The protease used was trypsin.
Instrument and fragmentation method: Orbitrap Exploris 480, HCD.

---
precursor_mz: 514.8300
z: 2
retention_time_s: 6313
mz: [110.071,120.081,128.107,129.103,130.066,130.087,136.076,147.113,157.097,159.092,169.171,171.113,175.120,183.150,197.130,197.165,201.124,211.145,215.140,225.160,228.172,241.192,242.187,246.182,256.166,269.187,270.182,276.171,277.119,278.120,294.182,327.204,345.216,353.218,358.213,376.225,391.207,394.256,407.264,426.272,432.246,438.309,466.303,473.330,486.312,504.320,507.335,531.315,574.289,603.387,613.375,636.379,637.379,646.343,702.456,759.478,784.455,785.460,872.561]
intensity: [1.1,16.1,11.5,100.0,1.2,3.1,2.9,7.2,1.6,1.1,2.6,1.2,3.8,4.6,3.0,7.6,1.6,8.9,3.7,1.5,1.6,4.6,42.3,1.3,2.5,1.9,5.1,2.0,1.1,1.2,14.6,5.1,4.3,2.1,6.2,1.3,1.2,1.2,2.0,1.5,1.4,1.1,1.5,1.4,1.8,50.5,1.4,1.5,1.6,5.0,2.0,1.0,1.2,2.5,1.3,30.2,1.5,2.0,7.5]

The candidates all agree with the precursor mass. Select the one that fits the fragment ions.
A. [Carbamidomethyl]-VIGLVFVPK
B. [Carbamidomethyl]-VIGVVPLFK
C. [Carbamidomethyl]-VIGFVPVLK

Option B, [Carbamidomethyl]-VIGVVPLFK. Number of matched b and y ions: 7 for A, 12 for B and 7 for C.

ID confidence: 0.90
What each peak is: 120.08 -> imm(F), 129.10 -> a1, 130.09 -> y1-NH3, 147.11 -> y1, 157.10 -> b1, 171.11 -> int IG, 183.15 -> int PL-CO, 197.13 -> int VP, 211.15 -> int PL, 242.19 -> a2, 256.17 -> int GVV, 270.18 -> b2, 276.17 -> y2-H2O, 294.18 -> y2, 327.20 -> b3, 353.22 -> int GVVP, 358.21 -> int PLF, 407.26 -> y3, 426.27 -> b4, 486.31 -> y4-H2O, 504.32 -> y4, 507.34 -> b5-H2O, 603.39 -> y5, 702.46 -> y6, 759.48 -> y7, 872.56 -> y8